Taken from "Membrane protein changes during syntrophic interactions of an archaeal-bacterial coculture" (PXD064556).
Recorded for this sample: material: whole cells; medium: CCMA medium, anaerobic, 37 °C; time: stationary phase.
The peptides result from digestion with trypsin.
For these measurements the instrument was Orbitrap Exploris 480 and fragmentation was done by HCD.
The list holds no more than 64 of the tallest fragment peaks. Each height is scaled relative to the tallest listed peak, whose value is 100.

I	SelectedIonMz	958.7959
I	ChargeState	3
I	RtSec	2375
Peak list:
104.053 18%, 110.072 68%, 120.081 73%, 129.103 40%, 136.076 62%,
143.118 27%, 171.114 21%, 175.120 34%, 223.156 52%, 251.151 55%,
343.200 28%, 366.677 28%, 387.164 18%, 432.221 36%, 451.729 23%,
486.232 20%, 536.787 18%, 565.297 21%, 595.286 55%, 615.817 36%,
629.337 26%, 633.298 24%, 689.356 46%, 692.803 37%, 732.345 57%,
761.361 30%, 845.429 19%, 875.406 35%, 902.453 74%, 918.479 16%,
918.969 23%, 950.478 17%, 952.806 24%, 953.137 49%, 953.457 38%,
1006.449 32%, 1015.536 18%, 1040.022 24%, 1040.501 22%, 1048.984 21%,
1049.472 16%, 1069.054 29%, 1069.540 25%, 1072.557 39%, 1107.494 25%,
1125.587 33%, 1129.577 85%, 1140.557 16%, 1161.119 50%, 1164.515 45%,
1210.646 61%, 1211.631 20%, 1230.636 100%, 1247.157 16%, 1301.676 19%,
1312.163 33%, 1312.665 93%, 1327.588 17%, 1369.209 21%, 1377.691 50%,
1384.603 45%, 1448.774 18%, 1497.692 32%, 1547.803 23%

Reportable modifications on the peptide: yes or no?
No, nothing to report.

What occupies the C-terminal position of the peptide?
Residue: arginine (R).

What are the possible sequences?
#1 RDDVFQNMTGYGLFTGGLGLHYGAER, secure, 99%

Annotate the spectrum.
104.053 = immonium M, 110.072 = immonium H, 120.081 = immonium F, 136.076 = immonium Y, 143.118 = int(GL-28), 171.114 = int(GL), 175.120 = y1, 223.156 = int(LH-28), 251.151 = int(LH), 366.677 = y6^2, 387.164 = b3, 432.221 = y4, 451.729 = y8^2, 486.232 = b4, 536.787 = y10^2, 565.297 = y11^2, 595.286 = y5, 615.817 = y12^2, 633.298 = b5, 689.356 = y13^2, 692.803 = b12^2, 732.345 = y6, 761.361 = b6, 845.429 = y7, 875.406 = b7, 902.453 = y8, 1006.449 = b8, 1015.536 = y9, 1072.557 = y10, 1107.494 = b9, 1129.577 = y11, 1140.557 = b21^2, 1164.515 = b10, 1230.636 = y12, 1327.588 = b11, 1377.691 = y13, 1384.603 = b12, 1497.692 = b13, 1547.803 = y15